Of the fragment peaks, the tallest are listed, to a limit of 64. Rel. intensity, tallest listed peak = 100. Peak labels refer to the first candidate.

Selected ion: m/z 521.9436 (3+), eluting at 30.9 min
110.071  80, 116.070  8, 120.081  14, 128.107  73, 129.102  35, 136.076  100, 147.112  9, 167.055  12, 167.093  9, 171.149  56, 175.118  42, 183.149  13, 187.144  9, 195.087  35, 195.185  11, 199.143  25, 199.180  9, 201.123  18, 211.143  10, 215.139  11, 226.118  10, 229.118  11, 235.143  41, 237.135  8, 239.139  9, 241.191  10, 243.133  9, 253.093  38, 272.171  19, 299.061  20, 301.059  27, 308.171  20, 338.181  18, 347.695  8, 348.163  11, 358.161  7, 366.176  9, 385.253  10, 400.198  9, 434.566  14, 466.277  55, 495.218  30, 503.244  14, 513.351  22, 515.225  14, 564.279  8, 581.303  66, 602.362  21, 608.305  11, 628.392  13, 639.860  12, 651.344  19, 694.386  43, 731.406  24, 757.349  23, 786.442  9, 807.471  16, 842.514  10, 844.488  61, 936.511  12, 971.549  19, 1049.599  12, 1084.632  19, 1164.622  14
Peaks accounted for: 110.071 -> Imm-H | 136.076 -> Imm-Y | 175.118 -> y1 | 201.123 -> int DL-CO | 215.139 -> int LE-CO | 229.118 -> int DL | 235.143 -> a2 | 237.135 -> int VH | 243.133 -> int LE | 253.093 -> int HD | 338.181 -> y2 | 347.695 -> y5^2+ | 358.161 -> int DLE | 366.176 -> int HDL | 400.198 -> b3 | 434.566 -> y10^3+ | 466.277 -> y3 | 495.218 -> int HDLE | 515.225 -> b4 | 564.279 -> y4-NH3 | 581.303 -> y4 | 651.344 -> y10^2+ | 694.386 -> y5 | 757.349 -> b6 | 807.471 -> y6 | 936.511 -> y7 | 1049.599 -> y8 | 1164.622 -> y9
Sequence: YVHDLEILDKYR
P(correct): 99%
Alternative assignments: none in contention
Modifications: none; Formula: C72H110N18O21; Matched intensity: 51%; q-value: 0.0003; From protein: Cell division control protein 24 (CDC24, P11433); Protein positions: 293-304; Taxon: Saccharomyces cerevisiae; Precursor neutral mass: 1562.809 Da
Probable second peptide in the scan: IIDHLETIDKIPR, charge 3, m/z 521.63; its peaks: 272.171 -> y2 | 385.253 -> y3 | 513.351 -> y4 | 971.549 -> y8 | 1084.632 -> y9

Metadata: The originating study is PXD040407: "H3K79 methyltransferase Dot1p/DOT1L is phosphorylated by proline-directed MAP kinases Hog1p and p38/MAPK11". Species sampled: Saccharomyces cerevisiae. Sample details: material: purified Dot1p protein (gel band). The protease here was trypsin. Tandem mass spectra were obtained on Q Exactive HF.